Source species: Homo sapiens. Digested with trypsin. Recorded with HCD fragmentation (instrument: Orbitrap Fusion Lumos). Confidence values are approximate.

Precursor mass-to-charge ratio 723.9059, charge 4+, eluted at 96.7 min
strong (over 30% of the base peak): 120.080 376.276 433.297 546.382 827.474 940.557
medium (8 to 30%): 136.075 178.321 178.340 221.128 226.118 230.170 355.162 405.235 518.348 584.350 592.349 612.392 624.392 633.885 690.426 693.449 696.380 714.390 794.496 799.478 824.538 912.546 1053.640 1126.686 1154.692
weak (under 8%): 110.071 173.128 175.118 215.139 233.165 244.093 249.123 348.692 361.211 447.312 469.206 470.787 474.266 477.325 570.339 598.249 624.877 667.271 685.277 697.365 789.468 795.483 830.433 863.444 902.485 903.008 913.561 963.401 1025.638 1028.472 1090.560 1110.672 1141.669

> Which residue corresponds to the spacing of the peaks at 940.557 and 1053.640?
Difference 113.083, in line with leucine or isoleucine (L/I) (residue mass 113.084).

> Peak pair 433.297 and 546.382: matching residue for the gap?
The distance between the peaks is 113.085, which fits the residue mass of leucine or isoleucine (L/I), 113.084.

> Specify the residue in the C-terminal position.
Lysine, symbol K.

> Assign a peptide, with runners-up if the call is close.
{"RVTNVGSLLLTPQENESLFTFLGK(+229.16)": "99%"}

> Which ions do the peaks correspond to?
{"376.276": "y1", "433.297": "y2", "546.382": "y3", "693.449": "y4", "794.496": "y5", "570.339": "b5", "714.390": "b7", "827.474": "b8", "940.557": "b9", "470.787": "b9++", "1053.640": "b10", "1154.692": "b11", "120.080": "b2-NH3++", "696.380": "b7-H2O", "697.365": "b7-NH3", "348.692": "b7-H2O++", "405.235": "b8-H2O++", "799.478": "a8", "215.139": "int. LT", "221.128": "int. FT-CO", "226.118": "int. PQ", "244.093": "int. EN", "249.123": "int. FT", "355.162": "int. PQE", "469.206": "int. PQEN", "598.249": "int. PQENE", "685.277": "int. PQENES", "230.170": "tag ion"}

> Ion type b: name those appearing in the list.
b5, b7, b8, b9, b10 and b11.

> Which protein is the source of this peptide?
Actin nucleation-promoting factor WASL (WASL, O00401), residues 13 to 36.

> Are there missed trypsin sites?
1; cleavage was missed after R1.